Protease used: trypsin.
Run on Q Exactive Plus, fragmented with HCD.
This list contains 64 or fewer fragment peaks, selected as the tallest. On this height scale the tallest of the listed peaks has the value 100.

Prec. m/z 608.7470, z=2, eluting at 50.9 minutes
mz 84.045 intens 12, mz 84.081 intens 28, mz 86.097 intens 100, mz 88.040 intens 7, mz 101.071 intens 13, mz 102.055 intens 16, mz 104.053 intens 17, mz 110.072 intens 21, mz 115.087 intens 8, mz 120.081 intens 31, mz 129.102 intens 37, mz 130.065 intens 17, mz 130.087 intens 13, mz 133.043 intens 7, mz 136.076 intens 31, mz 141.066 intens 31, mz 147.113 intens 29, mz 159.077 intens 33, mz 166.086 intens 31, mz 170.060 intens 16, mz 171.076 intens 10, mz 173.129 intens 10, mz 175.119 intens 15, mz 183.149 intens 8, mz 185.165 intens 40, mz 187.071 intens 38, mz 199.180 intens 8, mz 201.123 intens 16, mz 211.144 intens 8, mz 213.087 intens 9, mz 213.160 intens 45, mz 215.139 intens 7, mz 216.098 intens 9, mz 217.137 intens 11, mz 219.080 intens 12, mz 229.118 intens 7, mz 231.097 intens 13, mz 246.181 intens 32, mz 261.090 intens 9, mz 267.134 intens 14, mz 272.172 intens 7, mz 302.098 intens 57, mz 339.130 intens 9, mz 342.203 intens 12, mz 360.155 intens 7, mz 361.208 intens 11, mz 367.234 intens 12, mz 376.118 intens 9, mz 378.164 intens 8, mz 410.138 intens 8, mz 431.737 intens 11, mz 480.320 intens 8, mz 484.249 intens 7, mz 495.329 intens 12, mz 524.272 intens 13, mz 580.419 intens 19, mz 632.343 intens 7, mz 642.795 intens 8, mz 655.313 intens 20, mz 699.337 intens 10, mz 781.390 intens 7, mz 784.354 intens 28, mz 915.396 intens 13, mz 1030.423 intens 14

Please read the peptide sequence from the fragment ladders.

The neutral mass of the precursor (m/z 608.7470, 2+) is 1215.479 Da.

y ladder (C-terminus first), start = water + proton (19.018):
y1 147.113: +128.095 = K
y2 246.181: +99.068 = V
y3 361.208: +115.027 = D
y4 524.272: +163.064 = Y
y5 655.313: +131.041 = M
y6 784.354: +129.041 = E
y7 915.396: +131.042 = M
y8 1030.423: +115.027 = D
MH+ - last y ion: 186.06 = possibly W, or A + D, or E + G (order not shown)

The b ions, taken from the N-terminus, build up from a proton (1.007):
b? 187.071: +186.064 = possibly W, or A + D, or E + G (order not shown)
b? 302.098: +115.027 = D

These singly charged ions give only part of the sequence: <186.064>DMEMYDVK.

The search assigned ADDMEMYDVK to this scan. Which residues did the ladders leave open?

The gap of 186.064 is AD, calculated 186.064.
The whole peptide comes to 1215.479 Da, against 1215.479 measured.

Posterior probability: 99%
Ions assigned:
84.045,immonium E-H2O
84.081,immonium K-NH3
88.040,immonium D
102.055,immonium E
104.053,immonium M
129.102,y1-H2O+
130.087,y1-NH3+
136.076,immonium Y
147.113,y1+
159.077,a2+
187.071,b2+
246.181,y2+
302.098,b3+
361.208,y3+
376.118,internal-DME
378.164,internal-YDV
410.138,internal-MYD
524.272,y4+
655.313,y5+
784.354,y6+
915.396,y7+
1030.423,y8+